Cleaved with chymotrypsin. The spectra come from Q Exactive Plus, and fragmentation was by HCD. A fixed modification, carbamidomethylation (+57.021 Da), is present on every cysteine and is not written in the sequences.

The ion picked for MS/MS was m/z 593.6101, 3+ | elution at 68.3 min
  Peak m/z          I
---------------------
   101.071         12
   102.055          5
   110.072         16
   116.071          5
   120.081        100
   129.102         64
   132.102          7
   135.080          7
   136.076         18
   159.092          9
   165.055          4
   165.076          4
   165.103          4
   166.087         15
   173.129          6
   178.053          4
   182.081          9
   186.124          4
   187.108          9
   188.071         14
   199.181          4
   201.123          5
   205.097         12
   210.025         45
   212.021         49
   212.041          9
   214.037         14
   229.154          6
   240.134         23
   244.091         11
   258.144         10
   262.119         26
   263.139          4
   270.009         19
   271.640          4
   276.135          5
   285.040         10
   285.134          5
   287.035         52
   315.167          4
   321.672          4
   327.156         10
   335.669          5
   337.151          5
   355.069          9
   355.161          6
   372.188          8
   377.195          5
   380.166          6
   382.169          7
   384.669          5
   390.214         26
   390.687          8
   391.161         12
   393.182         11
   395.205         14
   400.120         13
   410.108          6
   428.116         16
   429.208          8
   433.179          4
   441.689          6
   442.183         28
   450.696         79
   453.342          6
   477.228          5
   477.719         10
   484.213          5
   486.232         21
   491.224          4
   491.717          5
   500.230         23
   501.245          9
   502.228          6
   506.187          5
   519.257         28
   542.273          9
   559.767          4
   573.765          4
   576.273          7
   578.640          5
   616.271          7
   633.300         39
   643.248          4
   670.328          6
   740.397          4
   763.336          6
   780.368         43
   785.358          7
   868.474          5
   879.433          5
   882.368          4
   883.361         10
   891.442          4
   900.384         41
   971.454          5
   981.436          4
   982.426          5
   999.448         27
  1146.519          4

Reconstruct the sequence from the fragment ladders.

The precursor, m/z 593.6101 with charge state 3+, has neutral mass 1777.808 Da.

y ladder, starting at 19.018 for water plus a proton, read from the C-terminus:
y1 205.097: +186.079 = W
y2 262.119: +57.022 = G
y3 390.214: +128.095 = K
y4 519.257: +129.043 = E
y5 633.300: +114.043 = N
y6 780.368: +147.068 = F
y7 879.433: +99.065 = V
Going from the last y ion to the whole peptide (MH+): 899.38 = an unread stretch

b ladder, starting at 1.007 for a proton, read from the N-terminus:
b2 258.144: +257.137 = possibly E + K, or R + T (order not shown)
b3 395.205: +137.061 = H
b4 542.273: +147.068 = F
b5 670.328: +128.055 = Q
b6 785.358: +115.030 = D
b7 900.384: +115.026 = D
b8 999.448: +99.064 = V
b9 1146.519: +147.071 = F

These singly charged ions give only part of the sequence: <257.137>HFQDDVFNEKGW.

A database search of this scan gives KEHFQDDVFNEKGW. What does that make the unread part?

257.137 Da is KE, whose residues add up to 257.138.
Its calculated mass is 1777.806 Da, and the precursor gives 1777.808.

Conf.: firm
Peak labels: 205.097 y1, 262.119 y2, 390.214 y3, 519.257 y4, 633.300 y5, 780.368 y6, 390.687 y6 2+, 879.433 y7, 258.144 b2, 395.205 b3, 542.273 b4, 271.640 b4 2+, 670.328 b5, 335.669 b5 2+, 785.358 b6, 393.182 b6 2+, 900.384 b7, 450.696 b7 2+, 999.448 b8, 500.230 b8 2+, 1146.519 b9, 573.765 b9 2+, 501.245 y4-H2O, 502.228 y4-NH3, 616.271 y5-NH3, 763.336 y6-NH3, 240.134 b2-H2O, 377.195 b3-H2O, 327.156 b5-NH3 2+, 384.669 b6-NH3 2+, 882.368 b7-H2O, 883.361 b7-NH3, 441.689 b7-H2O 2+, 442.183 b7-NH3 2+, 981.436 b8-H2O, 982.426 b8-NH3, 491.224 b8-H2O 2+, 491.717 b8-NH3 2+, 971.454 a8, 186.124 int. KG, 244.091 int. QD, 276.135 int. FQ, 285.134 int. HF, 315.167 int. EKG, 372.188 int. NEK, 391.161 int. FQD, 429.208 int. NEKG, 506.187 int. FQDD, 101.071 imm Q, 102.055 imm E, 110.072 imm H, 120.081 imm F, 159.092 imm W